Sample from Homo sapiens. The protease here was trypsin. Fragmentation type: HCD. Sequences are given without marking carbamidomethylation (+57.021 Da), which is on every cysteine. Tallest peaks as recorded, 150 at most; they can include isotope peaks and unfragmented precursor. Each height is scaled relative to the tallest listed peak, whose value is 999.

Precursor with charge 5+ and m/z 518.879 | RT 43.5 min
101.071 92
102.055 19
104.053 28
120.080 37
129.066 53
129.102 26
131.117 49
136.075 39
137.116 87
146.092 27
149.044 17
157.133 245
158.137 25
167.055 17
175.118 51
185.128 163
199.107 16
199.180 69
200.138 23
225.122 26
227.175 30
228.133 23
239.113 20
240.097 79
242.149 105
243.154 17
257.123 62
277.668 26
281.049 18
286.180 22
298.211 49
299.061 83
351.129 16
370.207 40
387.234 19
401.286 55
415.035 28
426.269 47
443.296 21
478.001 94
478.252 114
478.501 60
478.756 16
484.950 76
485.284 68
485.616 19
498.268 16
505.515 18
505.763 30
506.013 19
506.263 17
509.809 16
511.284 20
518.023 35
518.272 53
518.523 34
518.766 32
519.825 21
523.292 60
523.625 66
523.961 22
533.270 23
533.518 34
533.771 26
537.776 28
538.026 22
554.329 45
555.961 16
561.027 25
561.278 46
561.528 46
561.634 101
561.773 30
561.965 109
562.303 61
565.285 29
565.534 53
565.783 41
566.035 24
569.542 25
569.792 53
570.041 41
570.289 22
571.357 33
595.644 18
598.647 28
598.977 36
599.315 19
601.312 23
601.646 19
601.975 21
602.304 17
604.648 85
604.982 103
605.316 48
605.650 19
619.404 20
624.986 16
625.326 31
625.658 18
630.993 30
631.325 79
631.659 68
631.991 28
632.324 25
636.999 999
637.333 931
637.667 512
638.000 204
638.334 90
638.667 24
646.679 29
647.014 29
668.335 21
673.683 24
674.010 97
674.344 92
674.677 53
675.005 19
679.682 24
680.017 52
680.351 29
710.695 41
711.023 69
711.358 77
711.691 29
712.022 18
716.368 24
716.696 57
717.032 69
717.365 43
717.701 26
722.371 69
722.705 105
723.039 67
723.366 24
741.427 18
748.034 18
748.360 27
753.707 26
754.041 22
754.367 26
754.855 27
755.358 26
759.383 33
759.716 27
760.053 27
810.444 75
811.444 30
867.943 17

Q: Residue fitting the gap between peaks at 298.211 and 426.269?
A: The residue mass of glutamine (Q) is 128.059, which matches the gap of 128.058.

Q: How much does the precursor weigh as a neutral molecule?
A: It comes to 2589.359 Da, via (m/z − 1.00728) × 5.

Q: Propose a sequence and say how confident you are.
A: ALLQQQPEDDSKRSPRPQDLIR
Conf.: 99%

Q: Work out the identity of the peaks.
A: 636.999: y16^3, 637.333: y16^3 13C, 637.667: y16^3 13C2, 157.133: a2, 638.000: y16^3 13C3, 185.128: b2, 561.965: y14^3 13C, 242.149: int. LQ, 722.705: y18^3 13C, 604.982: y15^3 13C, 561.634: y14^3, 101.071: imm. Q, 604.648: y15^3, 484.950: y12^3, 722.371: y18^3, 199.180: int. LL-28, 485.284: y12^3 13C, 723.039: y18^3 13C2, 523.625: y13^3 13C, 257.123: int. QQ, 562.303: y14^3 13C2, 523.292: y13^3, 401.286: y3, 680.017: y17^3 13C, 175.118: y1, 298.211: b3, 605.316: y15^3 13C2, 426.269: b4, 554.329: b5, 370.207: int. LQQ, 227.175: int. LL, 565.285: b15^3, 680.351: y17^3 13C2, 158.137: a2 13C, 679.682: y17^3, 523.961: y13^3 13C2, 102.055: imm. E, 605.650: y15^3 13C3, 485.616: y12^3 13C2, 741.427: y6, 243.154: int. LQ 13C, 498.268: int. LQQQ

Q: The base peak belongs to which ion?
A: mz=636.999; ion=y16^3; description=the last 16 residues (PEDDSKRSPRPQDLIR), charge 3+

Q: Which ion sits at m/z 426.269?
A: Peak m/z 426.269 -> b4: the first 4 residues (ALLQ), charge 1+.

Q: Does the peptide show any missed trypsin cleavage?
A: 2, after K12 and R13.